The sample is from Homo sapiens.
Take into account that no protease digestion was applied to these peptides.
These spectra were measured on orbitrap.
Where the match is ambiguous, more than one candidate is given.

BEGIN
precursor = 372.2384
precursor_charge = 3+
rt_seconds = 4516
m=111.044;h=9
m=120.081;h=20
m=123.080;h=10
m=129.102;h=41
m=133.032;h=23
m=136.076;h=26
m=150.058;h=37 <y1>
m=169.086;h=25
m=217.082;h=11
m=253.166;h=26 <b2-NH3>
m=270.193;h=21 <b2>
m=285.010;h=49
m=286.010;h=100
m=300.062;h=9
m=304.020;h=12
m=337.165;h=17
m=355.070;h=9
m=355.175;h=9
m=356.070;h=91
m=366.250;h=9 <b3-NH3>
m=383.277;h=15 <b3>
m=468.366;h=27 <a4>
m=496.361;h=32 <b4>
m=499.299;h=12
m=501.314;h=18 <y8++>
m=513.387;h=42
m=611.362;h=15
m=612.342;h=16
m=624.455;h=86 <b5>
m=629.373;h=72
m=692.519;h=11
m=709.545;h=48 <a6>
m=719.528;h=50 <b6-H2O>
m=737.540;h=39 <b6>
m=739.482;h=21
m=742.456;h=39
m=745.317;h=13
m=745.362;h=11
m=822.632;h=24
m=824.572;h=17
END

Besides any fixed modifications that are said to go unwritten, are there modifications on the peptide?
No modification to report.

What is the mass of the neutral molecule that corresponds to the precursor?
Computed: 1113.693 Da. Method: (m/z − 1.00728) × 3.

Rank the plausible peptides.
LRLLKILDM (prob. 99%)

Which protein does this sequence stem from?
Guanylate-binding protein 4 (GBP4, Q96PP9), residues 605 to 613.

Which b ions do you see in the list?
b2, b3, b4, b5 and b6.